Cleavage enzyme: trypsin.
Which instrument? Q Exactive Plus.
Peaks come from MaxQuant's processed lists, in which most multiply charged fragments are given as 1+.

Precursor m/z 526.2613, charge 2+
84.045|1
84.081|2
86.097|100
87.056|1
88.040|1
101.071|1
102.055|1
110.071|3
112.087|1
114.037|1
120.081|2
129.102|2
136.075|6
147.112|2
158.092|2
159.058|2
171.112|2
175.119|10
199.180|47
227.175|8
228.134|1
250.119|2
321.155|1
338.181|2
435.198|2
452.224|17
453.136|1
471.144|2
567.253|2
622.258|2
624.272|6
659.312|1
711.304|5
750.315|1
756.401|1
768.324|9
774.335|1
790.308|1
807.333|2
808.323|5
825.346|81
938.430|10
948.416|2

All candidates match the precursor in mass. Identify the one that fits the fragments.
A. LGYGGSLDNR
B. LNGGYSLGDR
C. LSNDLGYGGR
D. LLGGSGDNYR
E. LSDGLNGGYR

Answer: D
Matching b and y ions: 3 for A, 3 for B, 3 for C, 10 for D and 4 for E.

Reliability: almost certain
Peak identities:
ion	m/z
Imm-L/I	86.097
y8	825.346
a2	199.180
y3	452.224
y1	175.119
y9	938.430
y7	768.324
b2	227.175
y5	624.272
Imm-Y	136.075
y8-NH3	808.323
y6	711.304
int. LG	171.112
y8-H2O	807.333
y2	338.181
y3-NH3	435.198
y1-NH3	158.092
y4	567.253
y2-NH3	321.155
Imm-D	88.040
y7-H2O	750.315
Imm-N	87.056
Imm-R-NH3	112.087
int. LGG	228.134